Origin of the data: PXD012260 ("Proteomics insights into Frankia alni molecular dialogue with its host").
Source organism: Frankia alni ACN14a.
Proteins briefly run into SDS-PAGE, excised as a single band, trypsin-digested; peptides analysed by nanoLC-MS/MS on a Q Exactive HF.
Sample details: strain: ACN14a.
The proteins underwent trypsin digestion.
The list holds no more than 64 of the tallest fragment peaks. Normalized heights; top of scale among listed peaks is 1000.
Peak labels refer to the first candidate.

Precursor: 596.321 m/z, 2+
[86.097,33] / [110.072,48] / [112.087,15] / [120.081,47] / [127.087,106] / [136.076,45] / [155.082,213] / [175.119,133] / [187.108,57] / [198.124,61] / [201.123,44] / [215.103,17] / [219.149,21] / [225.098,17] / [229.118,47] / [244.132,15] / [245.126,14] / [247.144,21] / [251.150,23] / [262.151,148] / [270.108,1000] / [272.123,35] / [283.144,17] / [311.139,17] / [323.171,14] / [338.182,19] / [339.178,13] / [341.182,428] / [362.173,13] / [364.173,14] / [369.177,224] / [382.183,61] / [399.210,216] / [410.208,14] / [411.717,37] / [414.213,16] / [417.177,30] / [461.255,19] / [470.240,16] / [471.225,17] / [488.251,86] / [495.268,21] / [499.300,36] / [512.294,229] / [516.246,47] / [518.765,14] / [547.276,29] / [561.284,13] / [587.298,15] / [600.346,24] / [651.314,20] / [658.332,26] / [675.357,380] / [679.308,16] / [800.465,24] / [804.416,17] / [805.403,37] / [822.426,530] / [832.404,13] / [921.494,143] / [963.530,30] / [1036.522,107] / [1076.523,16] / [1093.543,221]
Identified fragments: 175.12 y1+, 499.30 y5+, 600.35 y6+, 800.47 y8+, 963.53 y9+, 229.12 b2+, 201.12 a2+, 86.10 immonium L/I, 112.09 immonium R-NH3, 136.08 immonium Y
Proposed peptide: VEYSLTPLGGR
P(correct): 0.90
Next best: none close
Chemical formula: C53H86N14O17
Calculated mass: 1190.6295 Da
Measured neutral mass: 1190.627 Da